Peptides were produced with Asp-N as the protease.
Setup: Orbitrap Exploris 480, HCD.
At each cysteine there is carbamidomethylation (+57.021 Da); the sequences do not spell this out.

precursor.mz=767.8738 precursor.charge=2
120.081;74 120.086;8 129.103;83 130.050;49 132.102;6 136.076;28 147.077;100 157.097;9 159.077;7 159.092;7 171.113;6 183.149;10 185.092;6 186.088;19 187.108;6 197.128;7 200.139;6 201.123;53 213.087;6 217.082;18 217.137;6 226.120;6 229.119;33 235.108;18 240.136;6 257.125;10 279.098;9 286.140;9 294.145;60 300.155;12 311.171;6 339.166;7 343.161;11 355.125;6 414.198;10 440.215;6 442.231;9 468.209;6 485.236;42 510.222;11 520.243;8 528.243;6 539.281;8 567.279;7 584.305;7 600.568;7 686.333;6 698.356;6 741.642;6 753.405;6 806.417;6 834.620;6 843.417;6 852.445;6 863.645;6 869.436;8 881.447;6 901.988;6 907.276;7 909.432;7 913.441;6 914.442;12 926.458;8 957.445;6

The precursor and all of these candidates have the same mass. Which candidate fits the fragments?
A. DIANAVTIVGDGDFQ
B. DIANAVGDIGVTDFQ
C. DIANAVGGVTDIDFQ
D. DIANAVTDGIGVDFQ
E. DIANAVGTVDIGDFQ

Answer B: DIANAVGDIGVTDFQ.

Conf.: almost certain
Labelled peaks: {"y1+": 147.077, "y2+": 294.145, "y4+": 510.222, "b2+": 229.119, "b3+": 300.155, "b4+": 414.198, "b5+": 485.236, "b6+": 584.305, "b9+": 869.436, "b10+": 926.458, "y1-NH3+": 130.050, "b5-NH3+": 468.209, "b6-NH3+": 567.279, "b10-NH3+": 909.432, "a2+": 201.123, "VG-CO internal": 129.103, "VG internal": 157.097, "AV internal": 171.113, "AN internal": 186.088, "TD internal": 217.082, "ANA internal": 257.125, "GDI internal": 286.140, "AVGD internal": 343.161, "imm. F": 120.081}